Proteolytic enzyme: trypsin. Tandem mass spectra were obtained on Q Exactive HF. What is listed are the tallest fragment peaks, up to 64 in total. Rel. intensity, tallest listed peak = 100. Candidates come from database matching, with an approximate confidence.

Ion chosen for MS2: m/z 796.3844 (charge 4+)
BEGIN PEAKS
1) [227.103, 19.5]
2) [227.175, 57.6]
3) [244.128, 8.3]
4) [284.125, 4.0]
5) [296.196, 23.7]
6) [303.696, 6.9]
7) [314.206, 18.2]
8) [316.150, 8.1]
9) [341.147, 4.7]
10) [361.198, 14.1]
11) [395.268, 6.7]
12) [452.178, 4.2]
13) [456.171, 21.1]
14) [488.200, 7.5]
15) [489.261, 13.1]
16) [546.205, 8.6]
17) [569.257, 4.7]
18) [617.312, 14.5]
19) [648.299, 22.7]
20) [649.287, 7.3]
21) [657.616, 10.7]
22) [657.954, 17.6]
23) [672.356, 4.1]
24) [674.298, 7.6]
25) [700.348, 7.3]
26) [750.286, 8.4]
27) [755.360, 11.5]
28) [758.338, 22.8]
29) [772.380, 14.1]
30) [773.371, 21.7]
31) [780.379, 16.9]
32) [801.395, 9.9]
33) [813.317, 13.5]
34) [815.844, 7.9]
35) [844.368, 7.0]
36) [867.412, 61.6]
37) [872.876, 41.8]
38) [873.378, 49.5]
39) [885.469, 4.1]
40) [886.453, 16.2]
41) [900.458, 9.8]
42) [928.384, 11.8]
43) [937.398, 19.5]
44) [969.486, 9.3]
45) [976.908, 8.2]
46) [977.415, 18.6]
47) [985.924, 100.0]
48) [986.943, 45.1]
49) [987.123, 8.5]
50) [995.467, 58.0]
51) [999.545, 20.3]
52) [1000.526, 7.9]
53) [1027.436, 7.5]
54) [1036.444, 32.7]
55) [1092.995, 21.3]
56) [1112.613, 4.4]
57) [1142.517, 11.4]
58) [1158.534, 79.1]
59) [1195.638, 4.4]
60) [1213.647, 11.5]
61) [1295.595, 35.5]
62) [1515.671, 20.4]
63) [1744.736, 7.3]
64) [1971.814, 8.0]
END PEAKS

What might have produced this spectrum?
ILSVENDKVLTPEGGDGYHYQSYQQWR (near certain)

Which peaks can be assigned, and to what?
227.10 is int. PE | 227.18 is b2 | 244.13 is int. DK | 284.13 is int. PEG | 296.20 is b3-18 | 314.21 is b3 | 316.15 is int. SVE | 341.15 is int. PEGG | 361.20 is y2 | 395.27 is b4-18 | 456.17 is int. PEGGD | 489.26 is y3 | 617.31 is y4 | 648.30 is y9^2 | 657.62 is y16^3 | 657.95 is y16^3 M+1 | 758.34 is y11^2 | 780.38 is y5 | 815.84 is y12^2 | 844.37 is y13^2 | 867.41 is y6 | 872.88 is y14^2 | 873.38 is y14^2 M+1 | 928.38 is y15-18^2 | 937.40 is y15^2 | 976.91 is y16-18^2 | 977.42 is y16-17^2 | 985.92 is y16^2 | 995.47 is y7 | 1027.44 is y17-18^2 | 1036.44 is y17^2 | 1093.00 is y18^2 | 1142.52 is y19^2 | 1158.53 is y8 | 1195.64 is b11-17 | 1295.60 is y9 | 1515.67 is y11 | 1744.74 is y14

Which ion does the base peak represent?
You are looking at y16^2 at m/z 985.924, which corresponds to the last 16 residues (PEGGDGYHYQSYQQWR), charge 2+.

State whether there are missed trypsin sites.
1 missed: after K8.

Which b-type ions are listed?
b2 and b3.

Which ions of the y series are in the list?
y2, y3, y4, y5, y6, y7, y8, y9, y11, y12, y13, y14, y15, y16, y17, y18 and y19.